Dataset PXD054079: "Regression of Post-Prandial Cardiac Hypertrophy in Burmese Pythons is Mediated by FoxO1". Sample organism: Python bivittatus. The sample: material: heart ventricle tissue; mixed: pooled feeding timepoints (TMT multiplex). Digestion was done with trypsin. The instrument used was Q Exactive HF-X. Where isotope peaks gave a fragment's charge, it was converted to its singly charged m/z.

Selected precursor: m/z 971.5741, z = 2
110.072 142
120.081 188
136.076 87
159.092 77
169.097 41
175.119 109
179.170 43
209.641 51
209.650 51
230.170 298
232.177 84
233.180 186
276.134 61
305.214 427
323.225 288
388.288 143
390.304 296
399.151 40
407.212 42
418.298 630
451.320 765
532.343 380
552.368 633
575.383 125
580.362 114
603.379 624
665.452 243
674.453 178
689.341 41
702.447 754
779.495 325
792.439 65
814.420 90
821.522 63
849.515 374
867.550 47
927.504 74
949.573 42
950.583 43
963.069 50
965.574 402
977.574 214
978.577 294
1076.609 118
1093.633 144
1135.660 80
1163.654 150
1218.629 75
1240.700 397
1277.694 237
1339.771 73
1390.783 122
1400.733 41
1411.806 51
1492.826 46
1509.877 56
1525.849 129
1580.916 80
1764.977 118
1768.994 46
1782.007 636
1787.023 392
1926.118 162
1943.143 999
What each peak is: y(1) +K[+304.2071] (451.320), y(2) +T (552.368), y(3) +I (665.452), y(4) +N (779.495), y(5) +W (965.574), y(6) +Q (1093.633), y(7) +F (1240.700), y(8) +V (1339.771), b(1) +[+304.2071]-I (418.298), b(2) +N (532.343), b(3) +A (603.379), b(4) +V (702.447), b(5) +F (849.515), b(6) +Q (977.574), b(7) +W (1163.654), b(8) +N (1277.694), b(9) +I (1390.783), y(6)-NH3 (1076.609), a(1) (390.304), a(3) (575.383), a(4) (674.453), a(5) (821.522), a(7) (1135.660), prec-NH3^2 (963.069), int(FQ) (276.134), imm. F (120.081), imm. W (159.092), intact tag (305.214)
Possible peptides:
1. [+304.2071]-INAVFQWNITK[+304.2071], 0.99
Modified residues: a TMTpro tag on the N-terminus and a TMTpro tag on K11; Monoisotopic mass: 1941.1333 Da; Intensity explained: 61%; Bonds covered: 10 of 10; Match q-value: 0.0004; Protein: Peroxisomal multifunctional enzyme type 2 (HSD17B4, A0A9F2N745); Location: 649-659; Taxon: Python bivittatus; Precursor neutral mass: 1941.134 Da